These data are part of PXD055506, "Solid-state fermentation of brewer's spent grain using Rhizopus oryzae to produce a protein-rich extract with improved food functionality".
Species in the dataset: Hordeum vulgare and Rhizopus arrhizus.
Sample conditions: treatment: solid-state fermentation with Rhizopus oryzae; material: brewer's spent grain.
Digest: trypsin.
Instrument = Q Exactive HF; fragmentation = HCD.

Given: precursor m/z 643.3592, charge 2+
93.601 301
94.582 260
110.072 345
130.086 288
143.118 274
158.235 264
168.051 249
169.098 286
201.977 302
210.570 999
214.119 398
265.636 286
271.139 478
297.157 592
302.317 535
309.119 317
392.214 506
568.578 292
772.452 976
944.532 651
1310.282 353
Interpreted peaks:
392.214	y4
772.452	y8
944.532	y10 +TA
214.119	b2 +VN
271.139	b3 +G
130.086	y1-NH3
Putative IDs:
- VNGATAPIGISASK (90%)
Mods: none
Chemical formula: C55H96N16O19
Theoretical neutral mass: 1284.7038 Da
Precursor mass error: +0.1 ppm
Bonds covered: 5 of 13
Residues the ladder does not order: V1-N2, T5-A6, P7-I10, S11-K14